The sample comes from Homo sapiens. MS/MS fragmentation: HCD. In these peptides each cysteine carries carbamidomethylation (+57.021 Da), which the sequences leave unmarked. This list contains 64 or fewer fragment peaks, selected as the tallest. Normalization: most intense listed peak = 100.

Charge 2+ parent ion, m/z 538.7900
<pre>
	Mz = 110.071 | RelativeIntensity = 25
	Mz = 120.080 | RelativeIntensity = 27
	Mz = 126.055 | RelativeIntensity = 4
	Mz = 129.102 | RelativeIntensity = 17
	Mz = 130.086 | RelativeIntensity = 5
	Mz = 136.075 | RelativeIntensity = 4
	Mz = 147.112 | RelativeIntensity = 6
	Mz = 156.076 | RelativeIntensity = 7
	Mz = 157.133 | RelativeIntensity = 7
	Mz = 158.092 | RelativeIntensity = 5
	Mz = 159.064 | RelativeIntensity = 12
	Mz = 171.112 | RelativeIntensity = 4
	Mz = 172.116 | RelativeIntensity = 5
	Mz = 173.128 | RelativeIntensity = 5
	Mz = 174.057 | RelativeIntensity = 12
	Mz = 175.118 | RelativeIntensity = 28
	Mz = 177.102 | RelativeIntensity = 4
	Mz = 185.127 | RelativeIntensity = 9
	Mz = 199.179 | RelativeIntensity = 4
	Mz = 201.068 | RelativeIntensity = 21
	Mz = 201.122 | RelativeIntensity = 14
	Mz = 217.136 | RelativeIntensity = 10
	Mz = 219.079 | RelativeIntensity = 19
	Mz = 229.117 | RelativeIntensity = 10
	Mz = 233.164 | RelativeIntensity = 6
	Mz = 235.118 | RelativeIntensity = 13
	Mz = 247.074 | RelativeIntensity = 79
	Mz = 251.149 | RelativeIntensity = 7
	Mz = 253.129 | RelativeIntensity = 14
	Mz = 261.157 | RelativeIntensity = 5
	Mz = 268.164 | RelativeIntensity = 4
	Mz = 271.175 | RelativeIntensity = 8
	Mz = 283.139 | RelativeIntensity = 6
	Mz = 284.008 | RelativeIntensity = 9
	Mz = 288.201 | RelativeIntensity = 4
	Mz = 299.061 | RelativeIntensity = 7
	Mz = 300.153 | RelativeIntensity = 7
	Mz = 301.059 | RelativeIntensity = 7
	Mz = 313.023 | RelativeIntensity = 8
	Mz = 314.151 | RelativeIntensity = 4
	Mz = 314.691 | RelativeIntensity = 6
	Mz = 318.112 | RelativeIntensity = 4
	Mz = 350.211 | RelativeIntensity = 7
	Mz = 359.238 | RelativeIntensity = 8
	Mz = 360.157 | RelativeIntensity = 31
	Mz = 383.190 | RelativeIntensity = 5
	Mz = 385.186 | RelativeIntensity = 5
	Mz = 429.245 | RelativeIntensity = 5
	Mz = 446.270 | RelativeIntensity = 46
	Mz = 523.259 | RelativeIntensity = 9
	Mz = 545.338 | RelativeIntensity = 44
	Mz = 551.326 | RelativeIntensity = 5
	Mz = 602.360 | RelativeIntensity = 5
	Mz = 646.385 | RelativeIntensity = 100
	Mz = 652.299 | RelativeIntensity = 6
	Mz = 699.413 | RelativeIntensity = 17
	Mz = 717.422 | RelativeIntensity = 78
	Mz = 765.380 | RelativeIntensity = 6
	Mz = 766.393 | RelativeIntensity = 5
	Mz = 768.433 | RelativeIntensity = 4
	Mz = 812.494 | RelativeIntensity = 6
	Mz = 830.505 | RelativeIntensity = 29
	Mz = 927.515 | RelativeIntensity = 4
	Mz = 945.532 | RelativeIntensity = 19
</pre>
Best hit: MDLATVSALR
Probability correct: 0.99
Molecular formula: C45H81N13O15S | Theoretical neutral mass: 1075.5696 Da | Share of listed intensity explained: 66% | Cleavages seen: 9 of 9 | Taxon: Homo sapiens | Residues the ladder does not order: none
Fragment annotation:
<pre>
	Mz = 110.071 | RelativeIntensity = 25 | ann = ?
	Mz = 120.080 | RelativeIntensity = 27 | ann = ?
	Mz = 126.055 | RelativeIntensity = 4 | ann = ?
	Mz = 129.102 | RelativeIntensity = 17 | ann = ?
	Mz = 130.086 | RelativeIntensity = 5 | ann = ?
	Mz = 136.075 | RelativeIntensity = 4 | ann = ?
	Mz = 147.112 | RelativeIntensity = 6 | ann = ?
	Mz = 156.076 | RelativeIntensity = 7 | ann = ?
	Mz = 157.133 | RelativeIntensity = 7 | ann = internal-LA-CO
	Mz = 158.092 | RelativeIntensity = 5 | ann = y_1-NH3
	Mz = 159.064 | RelativeIntensity = 12 | ann = ?
	Mz = 171.112 | RelativeIntensity = 4 | ann = ?
	Mz = 172.116 | RelativeIntensity = 5 | ann = ?
	Mz = 173.128 | RelativeIntensity = 5 | ann = internal-TV-CO
	Mz = 174.057 | RelativeIntensity = 12 | ann = ?
	Mz = 175.118 | RelativeIntensity = 28 | ann = y_1
	Mz = 177.102 | RelativeIntensity = 4 | ann = ?
	Mz = 185.127 | RelativeIntensity = 9 | ann = internal-LA
	Mz = 199.179 | RelativeIntensity = 4 | ann = ?
	Mz = 201.068 | RelativeIntensity = 21 | ann = ?
	Mz = 201.122 | RelativeIntensity = 14 | ann = internal-TV
	Mz = 217.136 | RelativeIntensity = 10 | ann = ?
	Mz = 219.079 | RelativeIntensity = 19 | ann = a_2
	Mz = 229.117 | RelativeIntensity = 10 | ann = internal-DL
	Mz = 233.164 | RelativeIntensity = 6 | ann = ?
	Mz = 235.118 | RelativeIntensity = 13 | ann = ?
	Mz = 247.074 | RelativeIntensity = 79 | ann = b_2
	Mz = 251.149 | RelativeIntensity = 7 | ann = ?
	Mz = 253.129 | RelativeIntensity = 14 | ann = ?
	Mz = 261.157 | RelativeIntensity = 5 | ann = ?
	Mz = 268.164 | RelativeIntensity = 4 | ann = ?
	Mz = 271.175 | RelativeIntensity = 8 | ann = y_2-NH3
	Mz = 283.139 | RelativeIntensity = 6 | ann = ?
	Mz = 284.008 | RelativeIntensity = 9 | ann = ?
	Mz = 288.201 | RelativeIntensity = 4 | ann = y_2
	Mz = 299.061 | RelativeIntensity = 7 | ann = ?
	Mz = 300.153 | RelativeIntensity = 7 | ann = internal-DLA
	Mz = 301.059 | RelativeIntensity = 7 | ann = ?
	Mz = 313.023 | RelativeIntensity = 8 | ann = ?
	Mz = 314.151 | RelativeIntensity = 4 | ann = ?
	Mz = 314.691 | RelativeIntensity = 6 | ann = y_6-H2O++
	Mz = 318.112 | RelativeIntensity = 4 | ann = ?
	Mz = 350.211 | RelativeIntensity = 7 | ann = y_7-H2O++
	Mz = 359.238 | RelativeIntensity = 8 | ann = y_3
	Mz = 360.157 | RelativeIntensity = 31 | ann = b_3
	Mz = 383.190 | RelativeIntensity = 5 | ann = ?
	Mz = 385.186 | RelativeIntensity = 5 | ann = ?
	Mz = 429.245 | RelativeIntensity = 5 | ann = y_4-NH3
	Mz = 446.270 | RelativeIntensity = 46 | ann = y_4
	Mz = 523.259 | RelativeIntensity = 9 | ann = ?
	Mz = 545.338 | RelativeIntensity = 44 | ann = y_5
	Mz = 551.326 | RelativeIntensity = 5 | ann = ?
	Mz = 602.360 | RelativeIntensity = 5 | ann = ?
	Mz = 646.385 | RelativeIntensity = 100 | ann = y_6
	Mz = 652.299 | RelativeIntensity = 6 | ann = ?
	Mz = 699.413 | RelativeIntensity = 17 | ann = y_7-H2O
	Mz = 717.422 | RelativeIntensity = 78 | ann = y_7
	Mz = 765.380 | RelativeIntensity = 6 | ann = ?
	Mz = 766.393 | RelativeIntensity = 5 | ann = ?
	Mz = 768.433 | RelativeIntensity = 4 | ann = ?
	Mz = 812.494 | RelativeIntensity = 6 | ann = y_8-H2O
	Mz = 830.505 | RelativeIntensity = 29 | ann = y_8
	Mz = 927.515 | RelativeIntensity = 4 | ann = y_9-H2O
	Mz = 945.532 | RelativeIntensity = 19 | ann = y_9
</pre>